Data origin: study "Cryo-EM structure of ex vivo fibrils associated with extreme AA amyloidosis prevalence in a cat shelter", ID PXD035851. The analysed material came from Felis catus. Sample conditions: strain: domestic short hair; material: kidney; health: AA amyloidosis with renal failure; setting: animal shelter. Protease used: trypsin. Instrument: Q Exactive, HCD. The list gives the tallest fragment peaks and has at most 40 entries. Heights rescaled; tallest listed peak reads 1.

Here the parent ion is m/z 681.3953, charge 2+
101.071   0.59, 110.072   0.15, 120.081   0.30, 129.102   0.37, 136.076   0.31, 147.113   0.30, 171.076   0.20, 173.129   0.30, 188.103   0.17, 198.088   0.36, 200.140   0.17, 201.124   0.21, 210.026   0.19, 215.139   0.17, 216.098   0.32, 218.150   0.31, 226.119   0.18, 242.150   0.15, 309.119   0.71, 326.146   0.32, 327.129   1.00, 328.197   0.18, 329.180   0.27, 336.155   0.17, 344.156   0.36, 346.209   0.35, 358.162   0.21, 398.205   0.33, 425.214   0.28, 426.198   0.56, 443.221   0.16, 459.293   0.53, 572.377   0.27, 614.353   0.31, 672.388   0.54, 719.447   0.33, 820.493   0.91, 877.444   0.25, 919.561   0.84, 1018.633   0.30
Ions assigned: 147.113 (y1); 218.150 (y2); 346.209 (y3); 459.293 (y4); 572.377 (y5); 719.447 (y6); 820.493 (y7); 919.561 (y8); 1018.633 (y9); 216.098 (b2); 344.156 (b3); 443.221 (b4); 129.102 (y1-18); 200.140 (y2-18); 201.124 (y2-17); 328.197 (y3-18); 329.180 (y3-17); 198.088 (b2-18); 326.146 (b3-18); 327.129 (b3-17); 425.214 (b4-18); 426.198 (b4-17); 101.071 (a1); 188.103 (a2); 672.388 (parent-18^2); 242.150 (int(LQ)); 120.081 (imm F)
Sequence: QSQVVTFILQAK (secure)
Modifications: none; Elemental formula: C62H104N16O18; Calculated mass: 1360.7715 Da; Precursor mass error: +3.4 ppm; Intensity explained: 75%; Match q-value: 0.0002; Species: Felis catus; Residues whose order the peaks leave open: Q1-S2